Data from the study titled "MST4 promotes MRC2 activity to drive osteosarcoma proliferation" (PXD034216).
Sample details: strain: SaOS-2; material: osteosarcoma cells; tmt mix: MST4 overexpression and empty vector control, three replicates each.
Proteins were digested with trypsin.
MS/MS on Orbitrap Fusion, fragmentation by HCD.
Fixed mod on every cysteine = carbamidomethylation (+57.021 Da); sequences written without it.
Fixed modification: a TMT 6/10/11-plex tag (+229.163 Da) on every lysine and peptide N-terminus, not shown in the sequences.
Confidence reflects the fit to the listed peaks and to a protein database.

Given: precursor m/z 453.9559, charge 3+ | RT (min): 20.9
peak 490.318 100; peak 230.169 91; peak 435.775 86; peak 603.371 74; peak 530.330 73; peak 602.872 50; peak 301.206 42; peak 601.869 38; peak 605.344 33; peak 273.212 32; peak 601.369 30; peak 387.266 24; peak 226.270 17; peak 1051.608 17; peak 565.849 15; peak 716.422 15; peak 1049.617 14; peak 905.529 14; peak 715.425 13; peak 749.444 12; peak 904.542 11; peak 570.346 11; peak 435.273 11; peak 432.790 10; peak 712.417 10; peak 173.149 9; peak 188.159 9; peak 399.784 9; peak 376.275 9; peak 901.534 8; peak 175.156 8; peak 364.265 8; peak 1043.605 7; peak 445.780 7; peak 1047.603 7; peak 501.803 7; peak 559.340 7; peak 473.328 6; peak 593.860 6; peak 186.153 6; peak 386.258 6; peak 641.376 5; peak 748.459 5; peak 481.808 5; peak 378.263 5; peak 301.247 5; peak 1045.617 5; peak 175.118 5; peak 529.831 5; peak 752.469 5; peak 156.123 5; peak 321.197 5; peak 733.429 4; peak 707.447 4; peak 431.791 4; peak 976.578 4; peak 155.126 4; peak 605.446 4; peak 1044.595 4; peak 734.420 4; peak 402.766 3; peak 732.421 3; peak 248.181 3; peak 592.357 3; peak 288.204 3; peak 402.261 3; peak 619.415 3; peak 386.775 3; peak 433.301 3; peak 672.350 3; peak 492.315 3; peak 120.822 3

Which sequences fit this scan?
APKN(+0.98)GGK, 99%

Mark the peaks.
- 230.169: tag ion
- 273.212: a1
- 301.206: b1
- 376.275: y1
- 378.263: b3++
- 435.775: b4++
- 481.808: y5++
- 490.318: y3
- 530.330: y6++
- 570.346: internal PKN(+0.98)
- 605.344: y4